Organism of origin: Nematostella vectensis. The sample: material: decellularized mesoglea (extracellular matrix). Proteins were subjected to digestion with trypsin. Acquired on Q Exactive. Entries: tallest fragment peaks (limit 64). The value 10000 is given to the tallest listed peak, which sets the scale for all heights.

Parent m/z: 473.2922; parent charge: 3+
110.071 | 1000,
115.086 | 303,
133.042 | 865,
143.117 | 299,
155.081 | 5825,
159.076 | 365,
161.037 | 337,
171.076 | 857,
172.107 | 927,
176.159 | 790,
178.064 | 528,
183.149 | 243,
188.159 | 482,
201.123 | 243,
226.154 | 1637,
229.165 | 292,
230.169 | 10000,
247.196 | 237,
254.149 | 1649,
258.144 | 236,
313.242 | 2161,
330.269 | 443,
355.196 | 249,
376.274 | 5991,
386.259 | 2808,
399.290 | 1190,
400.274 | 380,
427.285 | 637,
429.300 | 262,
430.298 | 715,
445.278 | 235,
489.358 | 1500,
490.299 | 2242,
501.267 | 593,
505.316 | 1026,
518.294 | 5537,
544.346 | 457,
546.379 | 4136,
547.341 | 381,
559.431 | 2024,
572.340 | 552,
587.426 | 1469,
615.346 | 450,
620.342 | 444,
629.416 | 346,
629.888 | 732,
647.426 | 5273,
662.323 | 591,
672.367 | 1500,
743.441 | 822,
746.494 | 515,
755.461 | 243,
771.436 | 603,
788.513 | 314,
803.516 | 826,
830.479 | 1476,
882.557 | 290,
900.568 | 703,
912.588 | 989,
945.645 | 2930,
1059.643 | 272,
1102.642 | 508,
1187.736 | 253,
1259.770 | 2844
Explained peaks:
ion	m/z
y1 +K(+229.16)	376.274
y2 +I	489.358
y3 +G	546.379
y4 +T	647.426
y5 +V	746.494
y6 +G	803.516
y7 +P	900.568
y8++ +K(+229.16)	629.416
b2 +C(+57.02)K(+229.16)	518.294
b3 +P	615.346
b4 +G	672.367
b5 +V	771.436
y7-H2O	882.557
b2-NH3	501.267
a1	133.042
a2	490.299
a5	743.441
int. PGV	254.149
int. GVT	258.144
int. PGVT	355.196
intact tag	230.169
Top hit: C(+57.02)K(+229.16)PGVTGIK(+229.16)
Est. probability: 99%
Theoretical neutral mass: 1416.8529 Da
Error: +1.4 ppm
Matched intensity: 52%
Bond coverage: 8 of 8
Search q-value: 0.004
From protein: Laminin subunit gamma-1 (NEMVEDRAFT_v1g119462, A7SIF3)
Location: 400-408
Precursor neutral mass: 1416.855 Da
Residues whose order the peaks leave open: none